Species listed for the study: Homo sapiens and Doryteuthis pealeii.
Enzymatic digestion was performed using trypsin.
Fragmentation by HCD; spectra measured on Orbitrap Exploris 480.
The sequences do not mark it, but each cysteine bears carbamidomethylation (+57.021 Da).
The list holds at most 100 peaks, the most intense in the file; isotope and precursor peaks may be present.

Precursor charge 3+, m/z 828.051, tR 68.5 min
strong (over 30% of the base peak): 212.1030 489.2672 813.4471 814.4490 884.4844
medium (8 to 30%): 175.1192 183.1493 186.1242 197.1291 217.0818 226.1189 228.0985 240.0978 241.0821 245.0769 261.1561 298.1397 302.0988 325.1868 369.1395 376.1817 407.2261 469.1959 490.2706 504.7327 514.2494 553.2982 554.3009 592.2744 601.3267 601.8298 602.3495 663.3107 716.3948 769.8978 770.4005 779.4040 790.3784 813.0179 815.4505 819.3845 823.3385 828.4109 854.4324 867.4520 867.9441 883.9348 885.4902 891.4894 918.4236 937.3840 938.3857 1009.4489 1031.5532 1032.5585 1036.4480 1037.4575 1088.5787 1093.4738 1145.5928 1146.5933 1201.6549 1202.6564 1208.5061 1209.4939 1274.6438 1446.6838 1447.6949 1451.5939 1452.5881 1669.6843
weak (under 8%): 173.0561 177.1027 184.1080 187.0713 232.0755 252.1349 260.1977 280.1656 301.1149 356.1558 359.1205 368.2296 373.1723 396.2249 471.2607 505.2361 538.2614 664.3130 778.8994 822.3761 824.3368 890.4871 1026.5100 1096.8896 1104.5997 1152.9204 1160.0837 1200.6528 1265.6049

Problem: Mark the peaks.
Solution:
261.1561 → y2 +NK
376.1817 → y3 +D
489.2672 → y4 +L
602.3495 → y5 +I
716.3948 → y6 +N
813.4471 → y7 +P
407.2261 → y7^2
884.4844 → y8 +A
1031.5532 → y9 +F
1088.5787 → y10 +G
1145.5928 → y11 +G
1274.6438 → y12 +E
1446.6838 → y14 +GD
592.2744 → b5
663.3107 → b6 +A
823.3385 → b7 +C
937.3840 → b8 +N
469.1959 → b8^2
1036.4480 → b9 +V
1093.4738 → b10 +G
1208.5061 → b11 +D
1451.5939 → b14 +EGG
1669.6843 → b16 +FA
471.2607 → y4-H2O
867.4520 → y8-NH3
822.3761 → prec-NH3^3
173.0561 → int. GD
184.1080 → int. PN-CO
187.0713 → int. DA
212.1030 → int. PN
217.0818 → int. DE-CO
232.0755 → int. AC
245.0769 → int. DE
301.1149 → int. GQD
302.0988 → int. GDE
325.1868 → int. PNI
359.1205 → int. GDEG
396.2249 → int. APNI
553.2982 → int. PNILD
490.2706 → y4 13C
554.3009 → int. PNILD 13C
664.3130 → b6 13C
814.4490 → y7 13C
815.4505 → y7 13C2
824.3368 → b7 13C
885.4902 → y8 13C
938.3857 → b8 13C
1032.5585 → y9 13C
1037.4575 → b9 13C
1146.5933 → y11 13C
1447.6949 → y14 13C
1452.5881 → b14 13C

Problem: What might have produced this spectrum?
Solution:
* KYGQDACNVGDEGGFAPNILDNK | 0.99

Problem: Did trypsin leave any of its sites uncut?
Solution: The peptide has 1, after K1.